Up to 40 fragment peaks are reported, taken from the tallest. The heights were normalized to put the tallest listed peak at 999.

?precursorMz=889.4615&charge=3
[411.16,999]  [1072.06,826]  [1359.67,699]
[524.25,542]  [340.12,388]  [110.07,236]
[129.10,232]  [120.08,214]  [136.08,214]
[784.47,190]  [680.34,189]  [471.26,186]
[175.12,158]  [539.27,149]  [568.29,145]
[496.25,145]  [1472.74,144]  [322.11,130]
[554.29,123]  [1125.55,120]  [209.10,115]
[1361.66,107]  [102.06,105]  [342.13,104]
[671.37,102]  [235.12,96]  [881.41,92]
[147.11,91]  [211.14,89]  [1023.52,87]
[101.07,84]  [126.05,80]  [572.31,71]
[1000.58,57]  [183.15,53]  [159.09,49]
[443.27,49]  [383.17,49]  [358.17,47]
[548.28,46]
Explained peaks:
  102.06 E immonium
  110.07 H immonium
  136.08 Y immonium
  175.12 y1
  183.15 int. LP-CO
  209.10 int. HA
  211.14 int. LP
  235.12 int. PH
  322.11 b3-H2O
  340.12 b3
  383.17 a4
  411.16 b4
  471.26 int. LPPY
  496.25 a5
  524.25 b5
  539.27 b10-H2O(2+)
  548.28 b10(2+)
  568.29 y4
  572.31 int. PPYIT
  680.34 y11(2+)
  881.41 b8
  1072.06 y18(2+)
  1125.55 y9
  1359.67 y11
Match: DSHALPPYITVLPHSLLEDMVYR (0.99)
Elemental formula: C122H188N30O35S
Calculated monoisotopic mass: 2665.3574 Da
Error: +2.0 ppm
Bond coverage: 9 of 22
From protein: Fibrous sheath-interacting protein 2 (FSIP2, Q5CZC0)
Taxon: Homo sapiens
Neutral mass: 2665.363 Da

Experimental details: Origin (species): Homo sapiens. Sample conditions: material: ejaculated spermatozoa. Enzymatic digestion was performed using trypsin. Acquired with HCD fragmentation.